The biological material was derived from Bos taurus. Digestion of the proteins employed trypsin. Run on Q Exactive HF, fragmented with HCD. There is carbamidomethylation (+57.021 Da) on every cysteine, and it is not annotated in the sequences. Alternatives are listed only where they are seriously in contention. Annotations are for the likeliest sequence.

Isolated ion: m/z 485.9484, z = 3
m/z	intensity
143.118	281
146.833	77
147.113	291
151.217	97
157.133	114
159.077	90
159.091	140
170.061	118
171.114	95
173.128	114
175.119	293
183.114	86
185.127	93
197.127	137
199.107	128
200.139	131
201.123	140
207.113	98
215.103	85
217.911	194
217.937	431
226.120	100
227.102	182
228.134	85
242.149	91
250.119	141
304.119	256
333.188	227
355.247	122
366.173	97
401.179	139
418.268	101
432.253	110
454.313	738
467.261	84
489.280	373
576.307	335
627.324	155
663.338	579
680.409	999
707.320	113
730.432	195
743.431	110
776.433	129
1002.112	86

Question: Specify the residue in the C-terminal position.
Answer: R, that is, arginine.

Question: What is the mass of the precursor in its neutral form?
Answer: 1454.823 Da, from (m/z − 1.00728) × 3.

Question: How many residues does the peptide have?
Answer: 14 residues long.

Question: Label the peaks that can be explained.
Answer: 175.119 [y1], 333.188 [y3], 432.253 [y4], 489.280 [y5], 576.307 [y6], 663.338 [y7], 776.433 [y8], 355.247 [b3], 454.313 [b4], 680.409 [b6], 143.118 [internal-VA-CO], 159.077 [internal-AS], 171.114 [internal-VA], 173.128 [internal-LS-CO], 183.114 [internal-LS-H2O], 197.127 [internal-VP], 199.107 [internal-PE-CO], 201.123 [internal-LS], 227.102 [internal-PE], 228.134 [internal-GVA]

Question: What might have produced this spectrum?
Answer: RVVVPELSSGVASR
Match confidence: 99%
Close rivals: none

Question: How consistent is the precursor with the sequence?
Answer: Compared with the calculated m/z (485.9475), the error amounts to +2.0 ppm.

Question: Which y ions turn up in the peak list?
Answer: y1, y3, y4, y5, y6, y7 and y8.

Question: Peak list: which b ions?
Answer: b3, b4 and b6.